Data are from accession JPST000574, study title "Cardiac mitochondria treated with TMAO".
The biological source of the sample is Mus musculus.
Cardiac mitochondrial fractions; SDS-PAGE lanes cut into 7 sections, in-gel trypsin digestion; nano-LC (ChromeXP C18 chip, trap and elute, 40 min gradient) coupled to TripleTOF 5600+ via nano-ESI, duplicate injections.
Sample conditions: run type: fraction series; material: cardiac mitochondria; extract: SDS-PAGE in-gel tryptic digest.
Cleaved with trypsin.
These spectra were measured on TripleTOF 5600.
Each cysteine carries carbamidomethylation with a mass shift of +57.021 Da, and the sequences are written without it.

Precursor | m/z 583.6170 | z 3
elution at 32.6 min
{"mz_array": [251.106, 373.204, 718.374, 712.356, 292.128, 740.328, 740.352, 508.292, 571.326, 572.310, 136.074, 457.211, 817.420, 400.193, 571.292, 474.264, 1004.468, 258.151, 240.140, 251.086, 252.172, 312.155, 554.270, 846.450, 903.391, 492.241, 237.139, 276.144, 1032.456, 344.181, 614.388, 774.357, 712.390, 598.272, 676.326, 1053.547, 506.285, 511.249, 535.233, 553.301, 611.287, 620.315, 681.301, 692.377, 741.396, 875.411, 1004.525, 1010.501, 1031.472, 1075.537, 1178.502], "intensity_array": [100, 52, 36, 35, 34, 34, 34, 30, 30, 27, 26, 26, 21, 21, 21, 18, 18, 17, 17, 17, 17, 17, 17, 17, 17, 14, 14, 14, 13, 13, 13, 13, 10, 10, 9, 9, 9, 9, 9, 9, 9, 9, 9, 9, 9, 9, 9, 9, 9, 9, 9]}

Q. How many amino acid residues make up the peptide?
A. The peptide is 15 residues long.

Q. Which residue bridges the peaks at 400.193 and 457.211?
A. Gap of 57.018 observed, consistent with residue mass 57.021 for glycine (G).

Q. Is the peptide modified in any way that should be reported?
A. No, nothing to report.

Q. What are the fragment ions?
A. 373.204 -> y(3) +PEK, 474.264 -> y(4) +T, 718.374 -> y(6) +FP, 846.450 -> y(7) +Q, 400.193 -> b(4), 457.211 -> b(5) +G, 554.270 -> b(6) +P, 740.352 -> b(7) +W, 1031.472 -> b(9) +YQ, 553.301 -> y(5)-H2O, 712.356 -> a(7), 136.074 -> imm Y

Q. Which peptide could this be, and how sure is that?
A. ARGDGPWYQFPTPEK (confident, 99%)

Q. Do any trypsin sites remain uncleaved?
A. Count: 1. Location: after R2.

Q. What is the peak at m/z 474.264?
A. m/z: 474.264 | Ion: y(4) | Description: the last 4 residues (TPEK), charge 1+